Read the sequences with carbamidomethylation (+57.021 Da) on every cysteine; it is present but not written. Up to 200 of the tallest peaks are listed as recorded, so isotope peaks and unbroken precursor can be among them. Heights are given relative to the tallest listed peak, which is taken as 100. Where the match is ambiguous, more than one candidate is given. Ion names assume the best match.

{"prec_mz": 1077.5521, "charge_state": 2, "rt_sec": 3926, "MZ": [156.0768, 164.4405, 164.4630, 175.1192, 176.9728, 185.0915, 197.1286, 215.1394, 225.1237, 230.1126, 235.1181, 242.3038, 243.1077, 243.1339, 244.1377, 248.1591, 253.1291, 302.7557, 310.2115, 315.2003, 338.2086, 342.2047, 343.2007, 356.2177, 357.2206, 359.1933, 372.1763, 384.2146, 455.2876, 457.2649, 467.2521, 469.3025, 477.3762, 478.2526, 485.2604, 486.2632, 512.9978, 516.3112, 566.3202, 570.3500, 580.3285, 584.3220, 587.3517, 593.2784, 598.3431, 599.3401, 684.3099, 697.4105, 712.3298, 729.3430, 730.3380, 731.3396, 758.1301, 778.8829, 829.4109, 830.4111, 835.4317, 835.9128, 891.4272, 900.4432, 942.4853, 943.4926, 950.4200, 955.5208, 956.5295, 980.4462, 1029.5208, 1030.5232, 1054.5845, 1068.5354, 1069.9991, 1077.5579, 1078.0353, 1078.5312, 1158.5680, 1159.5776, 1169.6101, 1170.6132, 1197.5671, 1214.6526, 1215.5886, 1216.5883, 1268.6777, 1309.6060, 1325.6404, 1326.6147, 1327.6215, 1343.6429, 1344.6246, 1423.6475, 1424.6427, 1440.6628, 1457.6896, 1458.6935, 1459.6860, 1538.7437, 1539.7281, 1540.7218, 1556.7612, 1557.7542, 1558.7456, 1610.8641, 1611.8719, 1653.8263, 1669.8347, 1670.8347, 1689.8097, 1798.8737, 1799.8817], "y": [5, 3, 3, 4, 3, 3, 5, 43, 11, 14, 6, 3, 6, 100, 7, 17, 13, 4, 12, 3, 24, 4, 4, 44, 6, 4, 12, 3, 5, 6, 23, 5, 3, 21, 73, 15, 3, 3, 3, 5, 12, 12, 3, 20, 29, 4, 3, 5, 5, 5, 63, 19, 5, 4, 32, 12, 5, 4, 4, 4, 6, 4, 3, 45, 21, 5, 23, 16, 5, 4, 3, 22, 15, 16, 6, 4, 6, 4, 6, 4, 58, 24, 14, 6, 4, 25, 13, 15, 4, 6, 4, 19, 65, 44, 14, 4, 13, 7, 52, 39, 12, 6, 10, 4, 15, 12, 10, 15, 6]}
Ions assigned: 248.16 [y2 +TK]; 478.25 [y4 +TE]; 593.28 [y5 +D]; 730.34 [y6 +H]; 829.41 [y7 +V]; 942.49 [y8 +I]; 1029.52 [y9 +S]; 1158.57 [y10 +E]; 1215.59 [y11 +G]; 1343.64 [y12 +Q]; 1457.69 [y13 +N]; 729.34 [y13²⁺]; 1556.76 [y14 +V]; 778.88 [y14²⁺]; 1669.83 [y15 +I]; 835.43 [y15²⁺]; 1798.87 [y16 +E]; 243.13 [b2 +EL]; 356.22 [b3 +I]; 485.26 [b4 +E]; 598.34 [b5 +I]; 697.41 [b6 +V]; 359.19 [y3-H2O]; 712.33 [y6-H2O]; 1197.57 [y11-H2O]; 1325.64 [y12-H2O]; 1326.61 [y12-NH3]; 1440.66 [y13-NH3]; 1538.74 [y14-H2O]; 1539.73 [y14-NH3]; 891.43 [y16-NH3²⁺]; 225.12 [b2-H2O]; 338.21 [b3-H2O]; 467.25 [b4-H2O]; 580.33 [b5-H2O]; 215.14 [a2]; 457.26 [a4]; 570.35 [a5]; 1068.54 [prec-H2O²⁺]; 243.11 [int NQ]; 342.20 [int EIV]; 455.29 [int IEIV]; 469.30 [int LIEI]; 244.14 [b2 13C]; 357.22 [b3 13C]; 486.26 [b4 13C]; 731.34 [y6 13C]; 830.41 [y7 13C]; 943.49 [y8 13C]; 1030.52 [y9 13C]; 1159.58 [y10 13C]; 1216.59 [y11 13C]; 1327.62 [y12-NH3 13C]; 1458.69 [y13 13C]; 1459.69 [y13 13C2]; 1540.72 [y14-NH3 13C]; 1557.75 [y14 13C]; 1558.75 [y14 13C2]; 1670.83 [y15 13C]; 1799.88 [y16 13C]
Best candidate: ELIEIVNQGESIVHDTETK, confident
PTMs: none | Theoretical neutral mass: 2153.0852 Da | Error: +2.1 ppm | Share of listed intensity explained: 76% | Protein match: Heat shock 70 kDa protein cognate 5 (Hsc70-5, P29845) | Location: 577-595 | Protein's organism: Drosophila melanogaster | Measured neutral mass: 2153.090 Da | Order taken from the database: E1-L2, T16-E17, T18-K19

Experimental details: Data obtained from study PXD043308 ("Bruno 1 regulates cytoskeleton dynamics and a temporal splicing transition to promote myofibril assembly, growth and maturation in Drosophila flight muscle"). The material is from Drosophila melanogaster. Peptides were produced with trypsin as the protease. Peptides were fragmented with HCD and the spectra were recorded on Q Exactive HF.